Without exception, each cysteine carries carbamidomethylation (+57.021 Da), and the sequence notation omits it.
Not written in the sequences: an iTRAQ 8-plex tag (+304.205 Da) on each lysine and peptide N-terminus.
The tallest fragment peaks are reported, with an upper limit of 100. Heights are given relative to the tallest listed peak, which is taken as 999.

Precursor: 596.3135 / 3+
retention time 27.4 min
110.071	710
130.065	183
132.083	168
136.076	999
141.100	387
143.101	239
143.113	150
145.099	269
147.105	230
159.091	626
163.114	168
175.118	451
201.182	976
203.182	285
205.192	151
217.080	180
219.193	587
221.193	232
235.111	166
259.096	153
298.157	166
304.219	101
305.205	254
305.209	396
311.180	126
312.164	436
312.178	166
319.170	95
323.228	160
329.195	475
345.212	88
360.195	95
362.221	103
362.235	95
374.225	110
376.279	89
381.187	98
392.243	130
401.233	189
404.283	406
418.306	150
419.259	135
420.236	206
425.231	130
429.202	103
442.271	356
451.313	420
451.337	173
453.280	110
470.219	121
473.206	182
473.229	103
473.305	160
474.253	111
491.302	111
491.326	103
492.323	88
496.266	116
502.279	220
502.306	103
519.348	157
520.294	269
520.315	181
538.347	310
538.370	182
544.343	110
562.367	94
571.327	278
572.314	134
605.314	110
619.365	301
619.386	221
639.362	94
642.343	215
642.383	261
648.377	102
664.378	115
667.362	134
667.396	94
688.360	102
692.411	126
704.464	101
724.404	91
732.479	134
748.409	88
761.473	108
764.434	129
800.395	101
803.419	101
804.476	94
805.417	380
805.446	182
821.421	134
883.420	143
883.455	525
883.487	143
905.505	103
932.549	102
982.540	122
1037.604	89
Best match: GGTFTDVYAEIPGR (0.99)
Mods: only the fixed ones; Molecular formula: C73[13C]7H123N20[15N]O25; Calculated mass: 1785.9204 Da; Precursor mass error: -1.0 ppm; Share of listed intensity explained: 22%; Bond coverage: 10 of 13; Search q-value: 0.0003; Organism: Arachis hypogaea; Observed mass: 1785.919 Da
Fragment matches:
m/z 136.076: imm(Y)
m/z 883.455: b6+
m/z 329.195: y3+
m/z 175.118: y1+
m/z 312.164: y3-NH3+
m/z 805.417: y7+
m/z 442.271: y4+
m/z 571.327: y5+
m/z 520.294: b3+
m/z 419.259: b2+
m/z 667.362: b4+
m/z 311.180: y3-H2O+
m/z 362.235: b1+

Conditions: Taxonomy: Arachis hypogaea. Sample details: run type: fraction series; material: shell; extract: high-pH reversed-phase peptide fraction; itraq channels: mixed treatment conditions. The proteins were cleaved with trypsin. These spectra were measured on TripleTOF 5600.